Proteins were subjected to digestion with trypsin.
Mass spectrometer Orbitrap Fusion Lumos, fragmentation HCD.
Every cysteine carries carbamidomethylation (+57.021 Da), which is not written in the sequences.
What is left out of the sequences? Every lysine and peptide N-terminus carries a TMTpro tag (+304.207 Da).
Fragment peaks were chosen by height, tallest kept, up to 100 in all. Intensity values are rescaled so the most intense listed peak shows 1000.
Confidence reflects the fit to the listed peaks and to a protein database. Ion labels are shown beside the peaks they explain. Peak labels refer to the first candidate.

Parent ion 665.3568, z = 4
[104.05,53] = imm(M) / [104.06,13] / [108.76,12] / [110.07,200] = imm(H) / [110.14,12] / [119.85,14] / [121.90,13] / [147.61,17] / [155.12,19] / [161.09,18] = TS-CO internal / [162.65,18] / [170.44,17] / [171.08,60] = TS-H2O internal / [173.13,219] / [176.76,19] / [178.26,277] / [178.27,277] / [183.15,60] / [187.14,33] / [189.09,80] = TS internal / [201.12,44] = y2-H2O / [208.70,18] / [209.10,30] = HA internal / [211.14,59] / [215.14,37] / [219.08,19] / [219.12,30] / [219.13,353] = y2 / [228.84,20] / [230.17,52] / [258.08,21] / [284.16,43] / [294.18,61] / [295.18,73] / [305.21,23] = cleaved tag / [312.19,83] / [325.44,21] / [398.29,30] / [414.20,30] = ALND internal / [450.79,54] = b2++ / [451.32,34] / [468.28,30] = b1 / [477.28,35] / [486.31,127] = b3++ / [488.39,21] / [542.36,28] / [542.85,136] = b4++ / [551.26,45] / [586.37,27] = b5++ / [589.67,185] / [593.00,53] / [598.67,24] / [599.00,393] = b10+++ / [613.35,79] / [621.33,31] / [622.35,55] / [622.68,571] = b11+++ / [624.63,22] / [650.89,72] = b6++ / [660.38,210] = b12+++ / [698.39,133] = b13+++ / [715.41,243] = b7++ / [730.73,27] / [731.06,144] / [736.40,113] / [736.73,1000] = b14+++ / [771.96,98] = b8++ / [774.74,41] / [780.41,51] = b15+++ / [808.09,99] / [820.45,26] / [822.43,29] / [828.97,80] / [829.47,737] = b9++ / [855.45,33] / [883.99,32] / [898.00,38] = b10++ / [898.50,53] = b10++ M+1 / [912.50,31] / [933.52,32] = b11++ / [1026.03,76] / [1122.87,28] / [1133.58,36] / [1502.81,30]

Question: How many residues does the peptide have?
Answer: 18 residues long.

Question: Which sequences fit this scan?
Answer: YKAISEELDHALNDMTSI
Match probability: 0.99
Runners-up: none close

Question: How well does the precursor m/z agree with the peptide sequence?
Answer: Taking 665.3540 as the calculated m/z, the error equals +4.3 ppm.

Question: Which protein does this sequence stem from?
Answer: Tropomyosin alpha-1 chain (Tpm1, P58771), residues 267 to 284.

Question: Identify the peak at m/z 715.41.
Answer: The ion b7++ gives the peak at m/z 715.41; it corresponds to the first 7 residues (YKAISEE), charge 2+.

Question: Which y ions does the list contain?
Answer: y2.